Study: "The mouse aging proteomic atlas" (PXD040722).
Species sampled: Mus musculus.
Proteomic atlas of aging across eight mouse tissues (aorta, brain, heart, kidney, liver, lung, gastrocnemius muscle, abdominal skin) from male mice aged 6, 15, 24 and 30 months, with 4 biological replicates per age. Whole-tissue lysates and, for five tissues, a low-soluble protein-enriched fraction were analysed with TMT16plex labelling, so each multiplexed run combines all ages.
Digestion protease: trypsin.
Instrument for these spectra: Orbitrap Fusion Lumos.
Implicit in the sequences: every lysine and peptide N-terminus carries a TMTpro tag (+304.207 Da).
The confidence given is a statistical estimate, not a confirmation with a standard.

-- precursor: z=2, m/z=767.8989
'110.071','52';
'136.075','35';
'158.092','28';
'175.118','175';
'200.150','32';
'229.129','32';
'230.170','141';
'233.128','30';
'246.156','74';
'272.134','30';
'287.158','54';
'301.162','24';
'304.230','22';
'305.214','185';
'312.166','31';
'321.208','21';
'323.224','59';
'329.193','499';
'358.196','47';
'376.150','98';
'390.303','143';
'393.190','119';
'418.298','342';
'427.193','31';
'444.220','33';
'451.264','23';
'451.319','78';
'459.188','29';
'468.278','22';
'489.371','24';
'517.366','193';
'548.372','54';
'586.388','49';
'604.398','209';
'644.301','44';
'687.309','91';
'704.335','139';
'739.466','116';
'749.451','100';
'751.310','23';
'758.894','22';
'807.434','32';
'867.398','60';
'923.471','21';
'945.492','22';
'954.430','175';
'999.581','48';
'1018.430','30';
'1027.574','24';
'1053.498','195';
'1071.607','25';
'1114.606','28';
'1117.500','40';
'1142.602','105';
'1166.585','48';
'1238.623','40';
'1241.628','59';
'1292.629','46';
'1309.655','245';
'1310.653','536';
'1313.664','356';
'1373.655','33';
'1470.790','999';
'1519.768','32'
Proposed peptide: LVSYPYDM[Oxidation]AR (firm)
Chemical formula: C63[13C]7H108N14[15N]2O20S | Monoisotopic mass: 1533.7822 Da | Error: +0.7 ppm | Explained intensity: 48% | Protein match: Adipocyte enhancer-binding protein 1 (Aebp1, Q640N1) | Residues: 759-768 | Neutral mass: 1533.783 Da
Peak identities:
mz,ion
329.193,y3-CH4SO
418.298,b1
604.398,b3
1053.498,y9-CH4SO
517.366,b2
305.214,cleaved tag
954.430,y8-CH4SO
175.118,y1
390.303,a1
704.335,y6-CH4SO
393.190,y3
1142.602,b7
749.451,b4-H2O
376.150,internal PYD
246.156,y2
867.398,y7-CH4SO
586.388,b3-H2O
999.581,a6
1117.500,y9
136.075,imm. Y
444.220,y4-CH4SO
229.129,y2-NH3
1018.430,y8
158.092,y1-NH3
1114.606,a7
489.371,a2
1027.574,b6
751.310,y6-NH3
758.894,p-H2O(2+)